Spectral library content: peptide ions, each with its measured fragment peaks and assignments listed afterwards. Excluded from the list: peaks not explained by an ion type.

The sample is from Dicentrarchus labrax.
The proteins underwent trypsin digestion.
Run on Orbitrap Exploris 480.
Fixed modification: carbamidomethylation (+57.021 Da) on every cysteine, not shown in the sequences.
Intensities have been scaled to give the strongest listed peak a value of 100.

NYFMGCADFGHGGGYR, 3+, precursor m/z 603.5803
	120.081: 100 (imm. F)
	133.043: 20 (imm. C(cam))
	136.076: 80 (imm. Y)
	175.119: 49 (y1)
	218.059: 10 (int GC)
	250.119: 90 (a2)
	278.113: 22 (b2)
	425.182: 22 (b3)
	509.248: 34 (y5)
	518.737: 9 (y10^2)
	598.750: 10 (y11^2)
	627.261: 36 (y12^2)
	646.305: 20 (y6)
	692.781: 27 (y13^2)
	703.327: 37 (y7)
	850.396: 33 (y8)
	965.420: 23 (y9)
	1036.458: 18 (y10)
	1253.511: 22 (y12)
Estimated probability: 0.99